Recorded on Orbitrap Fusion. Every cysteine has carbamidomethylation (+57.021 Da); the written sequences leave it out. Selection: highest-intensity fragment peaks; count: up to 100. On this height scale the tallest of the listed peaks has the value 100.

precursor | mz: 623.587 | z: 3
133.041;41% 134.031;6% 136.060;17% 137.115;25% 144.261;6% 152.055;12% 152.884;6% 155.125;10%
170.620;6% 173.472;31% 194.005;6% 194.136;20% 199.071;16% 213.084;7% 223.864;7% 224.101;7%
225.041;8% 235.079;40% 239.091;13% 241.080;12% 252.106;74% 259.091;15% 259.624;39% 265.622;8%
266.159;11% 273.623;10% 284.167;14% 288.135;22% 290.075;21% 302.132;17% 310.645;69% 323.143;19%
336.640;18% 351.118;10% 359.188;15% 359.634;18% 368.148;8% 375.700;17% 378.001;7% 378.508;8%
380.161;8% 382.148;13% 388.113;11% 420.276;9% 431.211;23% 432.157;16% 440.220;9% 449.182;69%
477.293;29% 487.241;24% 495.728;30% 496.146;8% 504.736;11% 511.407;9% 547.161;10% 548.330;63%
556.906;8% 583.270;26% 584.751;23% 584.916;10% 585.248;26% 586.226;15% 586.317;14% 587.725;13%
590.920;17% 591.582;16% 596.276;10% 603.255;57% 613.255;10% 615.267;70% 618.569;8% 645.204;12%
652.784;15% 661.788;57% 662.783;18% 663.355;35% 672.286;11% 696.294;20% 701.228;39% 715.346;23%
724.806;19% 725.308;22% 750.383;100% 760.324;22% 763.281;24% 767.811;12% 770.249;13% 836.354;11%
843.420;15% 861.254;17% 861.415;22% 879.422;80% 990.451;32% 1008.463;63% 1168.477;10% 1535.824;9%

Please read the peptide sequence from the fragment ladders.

The neutral mass is 1867.739 Da for the 3+ precursor at m/z 623.587.

From a start of water plus a proton (19.018), the y ions read from the C-terminal end:
y1 155.125: +136.107 = K(+8.01)
y2 284.167: +129.042 = E
y3 420.276: +136.109 = K(+8.01)
y4 477.293: +57.017 = G
y5 548.330: +71.037 = A
y6 663.355: +115.025 = D
y7 750.383: +87.028 = S
y8 879.422: +129.039 = E
y9 1008.463: +129.041 = E
y10 1168.477: +160.014 = C(+57.02)
Spacing between the final y ion and MH+: 700.27 = an unassigned stretch

b ions, from the N-terminus, starting at a proton (1.007):
b2 252.106: +251.099 = a gap, perhaps H + N
b3 323.143: +71.037 = A
b4 380.161: +57.018 = G
b5 547.161: +167.000 = S(+79.97)
b7 701.228: +154.067 = a gap, perhaps G + P
b8 861.254: +160.026 = C(+57.02)

The steps fix <251.099>AGS(+79.97)<154.067>CEESDAGK(+8.01)EK(+8.01), where a mass stands for residues that they leave open.

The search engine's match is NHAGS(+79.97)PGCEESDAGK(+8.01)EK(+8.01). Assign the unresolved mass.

The gap of 251.099 is NH, calculated 251.102.
The gap of 154.067 is PG, calculated 154.074.
The peptide's calculated mass is 1867.738 Da.

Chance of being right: 99%
Ion assignments: 155.125 [y1], 284.167 [y2], 420.276 [y3], 477.293 [y4], 548.330 [y5], 663.355 [y6], 750.383 [y7], 375.700 [y7++], 879.422 [y8], 440.220 [y8++], 1008.463 [y9], 504.736 [y9++], 1168.477 [y10], 584.751 [y10++], 613.255 [y11++], 661.788 [y12++], 252.106 [b2], 323.143 [b3], 380.161 [b4], 547.161 [b5], 701.228 [b7], 351.118 [b7++], 861.254 [b8], 137.115 [y1-H2O], 266.159 [y2-H2O], 861.415 [y8-H2O], 431.211 [y8-H2O++], 990.451 [y9-H2O], 495.728 [y9-H2O++], 652.784 [y12-H2O++], 696.294 [y13-H3PO4++], 724.806 [y14-H3PO4++], 760.324 [y15-H3PO4++], 235.079 [b2-NH3], 449.182 [b5-H3PO4], 273.623 [b6-H3PO4++], 603.255 [b7-H3PO4], 302.132 [b7-H3PO4++], 763.281 [b8-H3PO4], 382.148 [b8-H3PO4++], 590.920 [parent-H3PO4+++], 194.136 [int. GK(+8.01)], 241.080 [int. EE-H2O], 259.091 [int. EE], 290.075 [int. CE], 133.041 [imm C(cam)], 585.248 [y10++ M+1], 725.308 [y14-H3PO4++ M+1]